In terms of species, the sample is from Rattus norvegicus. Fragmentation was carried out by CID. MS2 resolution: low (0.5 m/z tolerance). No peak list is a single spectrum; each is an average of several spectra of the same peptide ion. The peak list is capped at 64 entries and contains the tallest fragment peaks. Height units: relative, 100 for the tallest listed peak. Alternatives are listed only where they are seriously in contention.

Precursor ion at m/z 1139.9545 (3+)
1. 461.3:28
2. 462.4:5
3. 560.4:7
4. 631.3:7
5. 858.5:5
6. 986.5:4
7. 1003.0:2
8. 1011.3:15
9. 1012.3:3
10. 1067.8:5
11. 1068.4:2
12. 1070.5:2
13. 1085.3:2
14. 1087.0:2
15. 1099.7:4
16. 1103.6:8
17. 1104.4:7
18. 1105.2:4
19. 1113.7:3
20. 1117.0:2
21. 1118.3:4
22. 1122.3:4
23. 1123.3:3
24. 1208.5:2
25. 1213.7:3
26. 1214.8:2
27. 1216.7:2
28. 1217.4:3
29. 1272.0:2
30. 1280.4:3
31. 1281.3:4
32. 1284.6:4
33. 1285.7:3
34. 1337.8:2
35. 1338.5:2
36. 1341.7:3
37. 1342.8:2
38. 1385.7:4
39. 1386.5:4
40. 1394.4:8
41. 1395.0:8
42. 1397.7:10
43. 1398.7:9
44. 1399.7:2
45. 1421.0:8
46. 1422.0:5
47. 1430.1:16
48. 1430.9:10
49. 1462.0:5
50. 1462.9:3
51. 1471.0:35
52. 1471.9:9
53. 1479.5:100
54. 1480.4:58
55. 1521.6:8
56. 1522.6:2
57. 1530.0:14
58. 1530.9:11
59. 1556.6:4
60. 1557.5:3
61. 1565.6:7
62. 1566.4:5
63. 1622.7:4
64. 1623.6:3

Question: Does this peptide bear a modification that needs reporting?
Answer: Modifications to report: none.

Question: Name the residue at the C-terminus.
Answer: Arginine, i.e. R.

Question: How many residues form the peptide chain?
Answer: 31 amino acid residues.

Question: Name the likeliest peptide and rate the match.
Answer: YLDLSHNNLTLLPADIGLLQNLQNLAVTANR
Est. probability: 0.99

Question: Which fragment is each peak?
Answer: y4 = 461.3; y4 isotope = 462.4; y5 = 560.4; y6 = 631.3; y8 = 858.5; y9 = 986.5; y19++ = 1011.3; y20++ = 1067.8; b9 = 1070.5; y10 = 1099.7; y11 = 1213.7; y11 isotope = 1214.8; b22++ = 1216.7; b11 = 1284.6; b11 isotope = 1285.7; b24++ = 1337.8; y12 = 1341.7; y12 isotope = 1342.8; b25++ = 1394.4; b12 = 1397.7; b12 isotope = 1398.7; b26-H2O++ = 1421.0; b26++ = 1430.1; b27++ = 1479.5; b28++ = 1530.0

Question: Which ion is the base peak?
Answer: You are looking at b27++ at m/z 1479.5, which corresponds to the first 27 residues (YLDLSHNNLTLLPADIGLLQNLQNLAV), charge 2+.